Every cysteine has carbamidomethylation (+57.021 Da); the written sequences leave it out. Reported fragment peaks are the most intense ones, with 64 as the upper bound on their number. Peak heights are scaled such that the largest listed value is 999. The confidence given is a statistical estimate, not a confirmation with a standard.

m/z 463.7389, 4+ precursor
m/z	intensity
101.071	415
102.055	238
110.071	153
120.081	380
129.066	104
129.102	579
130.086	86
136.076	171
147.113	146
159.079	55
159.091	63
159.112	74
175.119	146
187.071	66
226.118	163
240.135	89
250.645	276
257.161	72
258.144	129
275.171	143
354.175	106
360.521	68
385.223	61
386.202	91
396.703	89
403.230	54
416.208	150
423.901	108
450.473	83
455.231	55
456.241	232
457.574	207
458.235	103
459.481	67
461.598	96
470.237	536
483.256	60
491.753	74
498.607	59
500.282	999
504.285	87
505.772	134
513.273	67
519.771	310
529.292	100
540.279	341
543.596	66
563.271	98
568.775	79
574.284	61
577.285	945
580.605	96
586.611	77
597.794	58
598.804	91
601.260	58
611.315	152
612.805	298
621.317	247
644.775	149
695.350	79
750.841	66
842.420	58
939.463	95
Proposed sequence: KQRESYFVDAQPQQK
ID confidence: secure
PTMs: none
Chemical formula: C81H126N24O26
Precursor mass error: -0.5 ppm
Matched intensity: 63%
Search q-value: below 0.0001
Order not shown by the fragments: K1-Q2, R3-Y6
Matched peaks:
101.07,immonium Q
102.06,immonium E
120.08,b2-H2O²⁺
129.10,y1-H2O
130.09,y1-NH3
136.08,immonium Y
147.11,y1
187.07,internal DA
226.12,internal QP
240.14,b2-NH3
250.65,y4²⁺
257.16,b2
258.14,y2-NH3
275.17,y2
354.18,internal QPQ
386.20,y3-NH3
396.70,b6²⁺
403.23,y3
459.48,parent-NH3⁴⁺
470.24,b7²⁺
483.26,y4-NH3
500.28,y4
519.77,b8²⁺
568.78,b9-NH3²⁺
577.29,b9²⁺
612.81,b10²⁺
939.46,b7

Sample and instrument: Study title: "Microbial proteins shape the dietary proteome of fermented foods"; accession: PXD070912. Sample details: material: tempeh; extract: SDS lysate, S-Trap tryptic peptides. Proteolysis: trypsin. Acquisition details: instrument Orbitrap Exploris 480, fragmentation HCD.